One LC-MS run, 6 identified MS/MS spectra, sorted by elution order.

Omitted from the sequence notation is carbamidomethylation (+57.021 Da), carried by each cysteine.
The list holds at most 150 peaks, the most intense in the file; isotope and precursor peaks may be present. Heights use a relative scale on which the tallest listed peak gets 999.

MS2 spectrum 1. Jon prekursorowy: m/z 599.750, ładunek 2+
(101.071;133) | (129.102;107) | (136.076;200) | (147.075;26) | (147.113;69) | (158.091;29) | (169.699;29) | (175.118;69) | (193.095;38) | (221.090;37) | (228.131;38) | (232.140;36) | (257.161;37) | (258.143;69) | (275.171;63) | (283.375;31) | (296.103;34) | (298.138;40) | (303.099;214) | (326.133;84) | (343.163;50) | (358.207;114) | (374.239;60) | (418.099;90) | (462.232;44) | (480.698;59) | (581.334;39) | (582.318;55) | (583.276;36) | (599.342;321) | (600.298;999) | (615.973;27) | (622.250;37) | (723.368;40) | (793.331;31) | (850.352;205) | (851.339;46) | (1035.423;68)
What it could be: {"YGQGGNCTEGR": "near certain, 99%"}
Molecular formula: C46H71N17O19S
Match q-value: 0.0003
Neutral mass: 1197.485 Da
Stretches of unproven order: G5-N6, T8-E9
Peak identities: y1 at 175.118, y2 at 232.140, y4 at 462.232, y5 at 622.250, y7 at 793.331, y8 at 850.352, y10 at 1035.423, b2 at 221.090, y1-NH3 at 158.091, y9-H2O(2+) at 480.698, a2 at 193.095, immonium Q at 101.071, immonium Y at 136.076

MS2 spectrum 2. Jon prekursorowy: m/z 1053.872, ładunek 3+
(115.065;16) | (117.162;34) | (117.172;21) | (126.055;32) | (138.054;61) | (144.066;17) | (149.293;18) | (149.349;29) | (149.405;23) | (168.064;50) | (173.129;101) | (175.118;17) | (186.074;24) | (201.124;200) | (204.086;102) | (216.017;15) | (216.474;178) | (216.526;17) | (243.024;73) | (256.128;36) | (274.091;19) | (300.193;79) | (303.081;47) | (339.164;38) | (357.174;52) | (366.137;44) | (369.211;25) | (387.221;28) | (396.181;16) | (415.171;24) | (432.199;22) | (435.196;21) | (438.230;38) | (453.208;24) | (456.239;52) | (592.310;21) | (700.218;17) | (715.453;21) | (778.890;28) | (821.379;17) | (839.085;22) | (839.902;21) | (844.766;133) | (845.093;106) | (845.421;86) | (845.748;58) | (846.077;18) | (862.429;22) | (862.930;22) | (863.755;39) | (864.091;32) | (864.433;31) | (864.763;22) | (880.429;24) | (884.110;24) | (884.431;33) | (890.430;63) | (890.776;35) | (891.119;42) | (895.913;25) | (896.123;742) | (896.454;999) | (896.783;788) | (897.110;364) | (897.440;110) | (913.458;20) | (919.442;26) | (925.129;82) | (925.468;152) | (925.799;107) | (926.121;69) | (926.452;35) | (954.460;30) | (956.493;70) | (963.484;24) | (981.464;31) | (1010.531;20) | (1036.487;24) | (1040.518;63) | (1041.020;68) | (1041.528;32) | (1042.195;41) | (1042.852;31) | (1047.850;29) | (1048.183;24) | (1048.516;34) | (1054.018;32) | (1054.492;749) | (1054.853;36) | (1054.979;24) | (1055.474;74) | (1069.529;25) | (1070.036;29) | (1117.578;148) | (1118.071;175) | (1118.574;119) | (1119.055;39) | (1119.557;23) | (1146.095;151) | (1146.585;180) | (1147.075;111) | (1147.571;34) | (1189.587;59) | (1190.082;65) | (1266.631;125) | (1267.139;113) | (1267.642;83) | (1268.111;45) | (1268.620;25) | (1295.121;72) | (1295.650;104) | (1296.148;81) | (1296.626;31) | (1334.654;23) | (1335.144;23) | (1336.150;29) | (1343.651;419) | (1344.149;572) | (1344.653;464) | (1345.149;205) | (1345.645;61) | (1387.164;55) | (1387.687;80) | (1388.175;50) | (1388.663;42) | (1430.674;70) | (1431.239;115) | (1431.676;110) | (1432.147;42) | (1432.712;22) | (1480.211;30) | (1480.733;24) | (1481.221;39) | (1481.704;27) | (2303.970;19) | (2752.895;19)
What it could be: {"TVVSSPGPGSGPGPGTTSGASSPARPATPLVPCR": "very likely, 90%"}
Molecular formula: C133H219N41O46S
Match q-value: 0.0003
Neutral mass: 3158.594 Da
Stretches of unproven order: T1-V2, P8-G9, P12-G13, P14-G15, S18-R25, P26-V31, P32-C33
Peak identities: y1 at 175.118, y3 at 432.199, y9 at 1010.531, y17(2+) at 862.429, y19(2+) at 963.484, y21(2+) at 1040.518, y23(2+) at 1117.578, y24(2+) at 1146.095, y25(2+) at 1189.587, y27(2+) at 1266.631, y28(2+) at 1295.121, y29(2+) at 1343.651, y30(2+) at 1387.164, y31(2+) at 1430.674, y32(2+) at 1480.211, b2 at 201.124, b3 at 300.193, b4 at 387.221, y3-NH3 at 415.171, y29-H2O(2+) at 1334.654, b4-H2O at 369.211, b5-H2O at 456.239, a2 at 173.129, precursor-H2O(3+) at 1047.850, int PGT at 256.128, int SPGP at 339.164, int PGTT at 357.174, int PGPGSG at 453.208, y17(2+) 13C at 862.930, y21(2+) 13C at 1041.020, y21(2+) 13C2 at 1041.528, precursor-H2O(3+) 13C at 1048.183, precursor-H2O(3+) 13C2 at 1048.516, y23(2+) 13C at 1118.071, y23(2+) 13C2 at 1118.574, y25(2+) 13C at 1190.082, y27(2+) 13C at 1267.139, y27(2+) 13C2 at 1267.642, y29(2+) 13C at 1344.149, y29(2+) 13C2 at 1344.653, y29(2+) 13C3 at 1345.149

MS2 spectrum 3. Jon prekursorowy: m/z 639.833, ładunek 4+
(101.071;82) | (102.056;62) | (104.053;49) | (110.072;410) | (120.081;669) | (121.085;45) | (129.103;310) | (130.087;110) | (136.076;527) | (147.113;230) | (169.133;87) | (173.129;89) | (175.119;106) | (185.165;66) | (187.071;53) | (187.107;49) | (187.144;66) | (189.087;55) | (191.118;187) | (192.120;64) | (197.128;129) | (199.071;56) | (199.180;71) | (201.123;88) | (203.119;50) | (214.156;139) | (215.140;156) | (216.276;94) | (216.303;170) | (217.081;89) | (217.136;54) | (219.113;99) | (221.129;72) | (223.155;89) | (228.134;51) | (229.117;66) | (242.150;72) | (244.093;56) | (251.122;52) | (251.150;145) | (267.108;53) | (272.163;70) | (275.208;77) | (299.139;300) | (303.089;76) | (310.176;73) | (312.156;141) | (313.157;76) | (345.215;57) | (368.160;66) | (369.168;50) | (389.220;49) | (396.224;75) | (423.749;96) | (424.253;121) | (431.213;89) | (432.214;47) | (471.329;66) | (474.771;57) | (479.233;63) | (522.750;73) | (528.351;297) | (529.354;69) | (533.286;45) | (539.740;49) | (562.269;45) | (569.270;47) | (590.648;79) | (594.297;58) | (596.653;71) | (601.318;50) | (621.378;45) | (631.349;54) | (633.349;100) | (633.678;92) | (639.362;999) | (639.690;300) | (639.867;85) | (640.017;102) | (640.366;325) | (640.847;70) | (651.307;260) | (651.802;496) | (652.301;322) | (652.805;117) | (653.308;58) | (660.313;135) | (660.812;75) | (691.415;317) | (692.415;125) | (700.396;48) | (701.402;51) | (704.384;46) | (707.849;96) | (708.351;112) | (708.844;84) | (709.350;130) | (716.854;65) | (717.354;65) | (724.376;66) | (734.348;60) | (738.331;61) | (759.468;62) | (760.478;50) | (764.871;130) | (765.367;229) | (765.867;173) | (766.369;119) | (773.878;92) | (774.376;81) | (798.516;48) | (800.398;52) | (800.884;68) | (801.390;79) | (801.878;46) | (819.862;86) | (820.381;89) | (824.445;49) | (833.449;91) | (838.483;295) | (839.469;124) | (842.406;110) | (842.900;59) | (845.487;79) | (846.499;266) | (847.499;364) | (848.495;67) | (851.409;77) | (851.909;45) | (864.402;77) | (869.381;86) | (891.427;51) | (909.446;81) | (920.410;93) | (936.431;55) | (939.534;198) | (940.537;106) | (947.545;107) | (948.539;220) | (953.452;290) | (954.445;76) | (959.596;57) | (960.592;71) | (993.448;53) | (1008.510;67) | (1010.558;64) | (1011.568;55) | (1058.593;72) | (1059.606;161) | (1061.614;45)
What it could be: {"QLTLQHHMGSADLNATFYGPVKK": "near certain, 99%"}
Molecular formula: C114H178N32O33S
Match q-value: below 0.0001
Neutral mass: 2555.303 Da
Stretches of unproven order: Q1-L2, T3-D12, P20-V21
Peak identities: y1 at 147.113, y2 at 275.208, y4 at 471.329, y5 at 528.351, y6 at 691.415, y7 at 838.483, y8 at 939.534, y9 at 1010.558, b2 at 242.150, b12(2+) at 660.313, b13(2+) at 716.854, b14(2+) at 773.878, y1-H2O at 129.103, y1-NH3 at 130.087, y17-H2O(2+) at 909.446, b12-H2O(2+) at 651.307, b12-NH3(2+) at 651.802, b13-H2O(2+) at 707.849, b14-H2O(2+) at 764.871, b14-NH3(2+) at 765.367, b15-NH3(2+) at 800.884, b16-NH3(2+) at 851.409, a1 at 101.071, a2 at 214.156, int PV-CO at 169.133, int AD at 187.071, int LT-CO at 187.144, int PV at 197.128, int DL-CO at 201.123, int LT at 215.140, int LN at 228.134, int DL at 229.117, int FYG at 368.160, immonium M at 104.053, immonium H at 110.072, immonium F at 120.081, immonium Y at 136.076, immonium F 13C at 121.085, y5 13C at 529.354, b12-NH3(2+) 13C at 652.301, b12-NH3(2+) 13C2 at 652.805, b12-NH3(2+) 13C3 at 653.308, b12(2+) 13C at 660.812, y6 13C at 692.415, b13-H2O(2+) 13C at 708.351, b13(2+) 13C at 717.354, b14-NH3(2+) 13C at 765.867, b14-NH3(2+) 13C2 at 766.369, b14(2+) 13C at 774.376, b15-NH3(2+) 13C at 801.390, b16-NH3(2+) 13C at 851.909, y8 13C at 940.537, y9 13C at 1011.568

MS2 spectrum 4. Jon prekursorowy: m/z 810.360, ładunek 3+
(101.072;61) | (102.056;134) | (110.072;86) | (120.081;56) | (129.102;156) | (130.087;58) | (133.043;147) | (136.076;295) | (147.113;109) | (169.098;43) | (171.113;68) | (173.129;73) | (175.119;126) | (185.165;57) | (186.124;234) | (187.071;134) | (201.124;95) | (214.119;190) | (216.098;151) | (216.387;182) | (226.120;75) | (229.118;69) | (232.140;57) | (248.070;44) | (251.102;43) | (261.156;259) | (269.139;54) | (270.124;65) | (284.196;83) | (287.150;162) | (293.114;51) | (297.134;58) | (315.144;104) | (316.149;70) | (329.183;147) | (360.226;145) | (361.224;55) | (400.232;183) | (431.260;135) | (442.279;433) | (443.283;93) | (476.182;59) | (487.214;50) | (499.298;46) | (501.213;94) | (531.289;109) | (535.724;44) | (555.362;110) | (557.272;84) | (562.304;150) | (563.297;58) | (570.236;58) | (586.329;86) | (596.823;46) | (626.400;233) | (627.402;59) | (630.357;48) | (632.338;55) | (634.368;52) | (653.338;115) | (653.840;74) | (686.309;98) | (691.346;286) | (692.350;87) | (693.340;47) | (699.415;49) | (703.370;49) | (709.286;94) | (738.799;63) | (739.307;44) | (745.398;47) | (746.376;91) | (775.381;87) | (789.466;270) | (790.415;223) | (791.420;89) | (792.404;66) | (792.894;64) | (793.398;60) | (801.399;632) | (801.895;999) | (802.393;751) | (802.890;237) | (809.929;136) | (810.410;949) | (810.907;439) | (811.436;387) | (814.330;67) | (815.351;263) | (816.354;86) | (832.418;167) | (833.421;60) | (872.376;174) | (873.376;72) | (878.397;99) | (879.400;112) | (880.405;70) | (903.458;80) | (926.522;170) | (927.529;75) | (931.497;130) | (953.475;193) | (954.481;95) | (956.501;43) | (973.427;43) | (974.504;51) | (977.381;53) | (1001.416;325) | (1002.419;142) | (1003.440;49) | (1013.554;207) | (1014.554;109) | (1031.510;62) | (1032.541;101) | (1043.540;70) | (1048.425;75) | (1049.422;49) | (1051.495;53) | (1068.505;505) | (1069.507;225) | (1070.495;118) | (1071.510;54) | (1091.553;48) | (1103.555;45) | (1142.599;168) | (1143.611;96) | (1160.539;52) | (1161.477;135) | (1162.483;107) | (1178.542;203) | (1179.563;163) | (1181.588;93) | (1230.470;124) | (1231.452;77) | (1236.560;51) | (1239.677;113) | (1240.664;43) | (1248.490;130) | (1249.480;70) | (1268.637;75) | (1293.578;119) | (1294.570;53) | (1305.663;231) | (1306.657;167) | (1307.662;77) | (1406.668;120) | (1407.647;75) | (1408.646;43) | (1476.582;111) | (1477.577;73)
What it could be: {"LRGDDEEGECSIDYVEMAVNK": "near certain, 99%"}
Molecular formula: C99H157N27O40S2
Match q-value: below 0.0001
Neutral mass: 2428.058 Da
Stretches of unproven order: L1-D5
Peak identities: y1 at 147.113, y2 at 261.156, y3 at 360.226, y4 at 431.260, y5 at 562.304, y6 at 691.346, y7 at 790.415, y8 at 953.475, y9 at 1068.505, y10 at 1181.588, y11 at 1268.637, b5 at 557.272, b6 at 686.309, b7 at 815.351, b8 at 872.376, b9 at 1001.416, b9(2+) at 501.213, b11 at 1248.490, b13 at 1476.582, b13(2+) at 738.799, y1-H2O at 129.102, y1-NH3 at 130.087, y9-NH3 at 1051.495, b11-H2O at 1230.470, b11-NH3 at 1231.452, a9 at 973.427, int SID at 316.149, int CSID at 476.182, immonium E at 102.056, immonium C(cam) at 133.043, immonium Y at 136.076, y6 13C at 692.350, b13(2+) 13C at 739.307, y7 13C at 791.420, b7 13C at 816.354, b8 13C at 873.376, y8 13C at 954.481, b9 13C at 1002.419, y9 13C at 1069.507, b13 13C at 1477.577
Apparently also in the isolation window: AAIHQILTENTPVSEQLSVPQR (3+, m/z 811.10): y1 at 175.119, y3 at 400.232, y4 at 499.298, y5 at 586.329, b6 at 634.368, y6 at 699.415, y11 at 1239.677

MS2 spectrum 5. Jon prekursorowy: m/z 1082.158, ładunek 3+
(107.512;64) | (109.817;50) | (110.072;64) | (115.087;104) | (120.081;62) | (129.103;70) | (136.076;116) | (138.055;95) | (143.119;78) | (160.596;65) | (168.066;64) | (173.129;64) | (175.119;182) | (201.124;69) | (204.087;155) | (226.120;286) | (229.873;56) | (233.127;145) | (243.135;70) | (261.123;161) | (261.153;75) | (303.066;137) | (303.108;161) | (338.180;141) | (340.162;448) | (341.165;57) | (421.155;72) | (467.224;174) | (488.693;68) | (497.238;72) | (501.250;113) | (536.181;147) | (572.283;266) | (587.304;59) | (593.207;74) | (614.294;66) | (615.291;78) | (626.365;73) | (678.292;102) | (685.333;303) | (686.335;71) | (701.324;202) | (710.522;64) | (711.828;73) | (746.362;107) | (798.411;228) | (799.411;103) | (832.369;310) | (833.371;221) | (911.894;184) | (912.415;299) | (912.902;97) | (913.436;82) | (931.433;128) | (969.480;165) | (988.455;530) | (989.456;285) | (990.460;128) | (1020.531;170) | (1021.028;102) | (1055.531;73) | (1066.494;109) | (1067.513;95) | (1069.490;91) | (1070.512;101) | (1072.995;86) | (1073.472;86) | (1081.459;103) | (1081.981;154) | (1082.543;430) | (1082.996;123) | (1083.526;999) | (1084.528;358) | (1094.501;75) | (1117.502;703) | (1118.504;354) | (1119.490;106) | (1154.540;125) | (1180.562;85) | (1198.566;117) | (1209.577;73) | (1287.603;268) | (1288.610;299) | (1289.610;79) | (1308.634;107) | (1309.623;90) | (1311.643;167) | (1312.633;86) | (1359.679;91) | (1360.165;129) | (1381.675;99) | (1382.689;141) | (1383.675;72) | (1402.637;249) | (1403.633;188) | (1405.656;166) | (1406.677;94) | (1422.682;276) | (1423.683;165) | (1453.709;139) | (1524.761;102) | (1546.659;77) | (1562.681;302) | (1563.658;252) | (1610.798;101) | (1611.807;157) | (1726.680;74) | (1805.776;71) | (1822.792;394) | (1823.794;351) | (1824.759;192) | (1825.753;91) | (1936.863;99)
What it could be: {"ISHEFALNGNPQNPYCDGIEGVMEAYYR": "near certain, 99%"}
Molecular formula: C142H206N38O46S2
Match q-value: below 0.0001
Neutral mass: 3243.452 Da
Stretches of unproven order: I1-S2, N8-G9, N10-P11, P14-Y15, G18-I19
Peak identities: y1 at 175.119, y3 at 501.250, y4 at 572.283, y5 at 701.324, y6 at 832.369, y7 at 931.433, y8 at 988.455, y9 at 1117.502, y11 at 1287.603, y12 at 1402.637, y13 at 1562.681, y15 at 1822.792, y15(2+) at 911.894, b2 at 201.124, b3 at 338.180, b4 at 467.224, b5 at 614.294, b6 at 685.333, b7 at 798.411, b9 at 969.480, b11 at 1180.562, b12 at 1308.634, b13 at 1422.682, y7-H2O at 913.436, y15-NH3 at 1805.776, b10-NH3 at 1066.494, b13-NH3 at 1405.656, a2 at 173.129, int PQ at 226.120, int PY-CO at 233.127, int IE at 243.135, int PY at 261.123, int NPQ at 340.162, int PYC at 421.155, int PYCD at 536.181, int PYCDG at 593.207, immonium H at 110.072, immonium F at 120.081, immonium Y at 136.076, int NPQ 13C at 341.165, b6 13C at 686.335, b7 13C at 799.411, y6 13C at 833.371, y8 13C at 989.456, y8 13C2 at 990.460, y9 13C at 1118.504, y11 13C at 1288.610, y11 13C2 at 1289.610, y12 13C at 1403.633, b13 13C at 1423.683, y15 13C at 1823.794

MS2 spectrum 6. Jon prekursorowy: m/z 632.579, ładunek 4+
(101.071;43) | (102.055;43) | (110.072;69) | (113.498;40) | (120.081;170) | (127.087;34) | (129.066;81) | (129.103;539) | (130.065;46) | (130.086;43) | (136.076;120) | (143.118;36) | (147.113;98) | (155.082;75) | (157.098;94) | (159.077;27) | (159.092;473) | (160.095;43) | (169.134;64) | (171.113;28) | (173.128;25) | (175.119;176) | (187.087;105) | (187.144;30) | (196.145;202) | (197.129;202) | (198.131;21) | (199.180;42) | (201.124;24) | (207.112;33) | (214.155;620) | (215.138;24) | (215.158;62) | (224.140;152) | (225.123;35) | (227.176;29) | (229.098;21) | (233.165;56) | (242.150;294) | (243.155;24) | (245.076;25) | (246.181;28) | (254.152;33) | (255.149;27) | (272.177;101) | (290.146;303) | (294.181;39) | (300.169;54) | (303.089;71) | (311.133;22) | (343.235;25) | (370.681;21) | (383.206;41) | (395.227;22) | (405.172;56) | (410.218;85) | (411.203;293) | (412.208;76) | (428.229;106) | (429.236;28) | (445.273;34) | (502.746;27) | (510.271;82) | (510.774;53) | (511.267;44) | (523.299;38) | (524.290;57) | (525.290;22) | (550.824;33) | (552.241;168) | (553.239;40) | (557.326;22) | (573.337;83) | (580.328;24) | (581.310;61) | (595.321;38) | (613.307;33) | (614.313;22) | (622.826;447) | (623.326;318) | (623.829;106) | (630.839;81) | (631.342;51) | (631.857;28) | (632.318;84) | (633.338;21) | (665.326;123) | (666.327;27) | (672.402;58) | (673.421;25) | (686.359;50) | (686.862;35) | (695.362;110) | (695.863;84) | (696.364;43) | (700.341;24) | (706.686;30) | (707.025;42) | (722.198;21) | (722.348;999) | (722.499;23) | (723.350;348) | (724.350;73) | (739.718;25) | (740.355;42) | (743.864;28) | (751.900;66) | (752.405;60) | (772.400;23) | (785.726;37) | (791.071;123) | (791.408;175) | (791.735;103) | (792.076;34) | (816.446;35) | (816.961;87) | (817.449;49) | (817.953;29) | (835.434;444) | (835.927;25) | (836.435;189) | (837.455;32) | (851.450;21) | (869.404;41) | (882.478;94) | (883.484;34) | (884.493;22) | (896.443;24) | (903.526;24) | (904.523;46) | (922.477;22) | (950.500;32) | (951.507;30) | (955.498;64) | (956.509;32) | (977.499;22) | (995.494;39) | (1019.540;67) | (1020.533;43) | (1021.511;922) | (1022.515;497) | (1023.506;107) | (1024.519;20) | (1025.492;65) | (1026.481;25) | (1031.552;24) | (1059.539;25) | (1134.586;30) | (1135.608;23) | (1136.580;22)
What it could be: {"GVGPVKENDEIEAGIHGLVSMTFK": "near certain, 99%"}
Molecular formula: C111H179N29O36S
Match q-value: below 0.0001
Neutral mass: 2526.287 Da
Stretches of unproven order: G1-V2, G3-P4, E7-D9, G14-I15, G17-V19, S20-M21
Peak identities: y1 at 147.113, y2 at 294.181, y3 at 395.227, y5 at 613.307, y8 at 882.478, y9 at 1019.540, y9(2+) at 510.271, y11(2+) at 595.321, y12(2+) at 630.839, y13(2+) at 695.362, y14(2+) at 751.900, y18(2+) at 995.494, y19(2+) at 1059.539, y19(3+) at 706.686, y20(3+) at 739.718, y22(3+) at 791.071, b2 at 157.098, b9 at 896.443, b10 at 1025.492, y1-NH3 at 130.086, y13-H2O(2+) at 686.359, a2 at 129.103, immonium E at 102.055, immonium H at 110.072, immonium F at 120.081, y9(2+) 13C at 510.774, y5 13C at 614.313, y12(2+) 13C at 631.342, y13-H2O(2+) 13C at 686.862, y13(2+) 13C at 695.863, y13(2+) 13C2 at 696.364, y19(3+) 13C at 707.025, y14(2+) 13C at 752.405, y22(3+) 13C at 791.408, y22(3+) 13C2 at 791.735, y22(3+) 13C3 at 792.076, y8 13C at 883.484, y8 13C2 at 884.493
Apparently also in the isolation window: QIWLGLFDDR (2+, m/z 631.83): y1 at 175.119, b2 at 242.150, y2 at 290.146, y3 at 405.172, b3 at 428.229, y4 at 552.241, y5 at 665.326, y6 at 722.348, y7 at 835.434, y8 at 1021.511

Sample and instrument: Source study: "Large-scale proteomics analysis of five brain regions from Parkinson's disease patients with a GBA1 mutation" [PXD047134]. Sample source (organism): Homo sapiens. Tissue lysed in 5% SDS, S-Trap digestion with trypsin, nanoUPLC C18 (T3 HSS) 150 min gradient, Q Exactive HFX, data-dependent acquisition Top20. Sample details: material: brain tissue; clinical group: idiopathic Parkinson's disease. The peptides result from digestion with trypsin. These are HCD spectra.